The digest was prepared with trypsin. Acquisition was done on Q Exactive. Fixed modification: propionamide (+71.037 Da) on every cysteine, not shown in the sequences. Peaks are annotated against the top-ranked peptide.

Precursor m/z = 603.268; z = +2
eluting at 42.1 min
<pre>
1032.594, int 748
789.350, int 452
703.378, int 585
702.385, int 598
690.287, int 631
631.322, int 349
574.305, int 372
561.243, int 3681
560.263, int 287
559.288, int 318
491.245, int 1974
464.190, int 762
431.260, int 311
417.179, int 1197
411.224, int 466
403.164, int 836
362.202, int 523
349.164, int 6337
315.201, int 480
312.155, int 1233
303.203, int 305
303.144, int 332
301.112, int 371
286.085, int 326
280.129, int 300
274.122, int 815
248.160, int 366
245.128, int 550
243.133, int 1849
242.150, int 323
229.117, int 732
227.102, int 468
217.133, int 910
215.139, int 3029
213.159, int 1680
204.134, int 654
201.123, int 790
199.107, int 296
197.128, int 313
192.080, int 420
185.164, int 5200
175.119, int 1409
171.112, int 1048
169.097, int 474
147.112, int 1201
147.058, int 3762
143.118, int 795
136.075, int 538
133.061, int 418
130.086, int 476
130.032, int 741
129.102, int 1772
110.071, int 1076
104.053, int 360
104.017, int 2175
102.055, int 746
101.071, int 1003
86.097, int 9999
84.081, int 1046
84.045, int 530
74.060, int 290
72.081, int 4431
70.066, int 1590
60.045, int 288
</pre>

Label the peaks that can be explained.
175.119: y1 | 349.164: y2 | 464.190: y3 | 561.243: y4 | 690.287: y5 | 789.350: y6 | 243.133: b2 | 417.179: b3 | 215.139: a2 | 199.107: int. EP-CO | 201.123: int. VE-CO | 227.102: int. EP | 229.117: int. VE | 274.122: int. CV | 403.164: int. ECV | 70.066: immonium P | 72.081: immonium V | 84.045: immonium E-H2O | 86.097: immonium L/I | 102.055: immonium E

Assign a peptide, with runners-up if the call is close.
LECVEPN[+0.9840]CR
Reliability: very strong, 99%

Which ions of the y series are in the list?
y1, y2, y3, y4, y5 and y6.

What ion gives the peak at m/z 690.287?
Ion y5 is the peak at m/z 690.287: the last 5 residues (EPNCR), charge 1+.

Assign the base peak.
You are looking at immonium L/I at m/z 86.097, which corresponds to the immonium ion of leucine or isoleucine.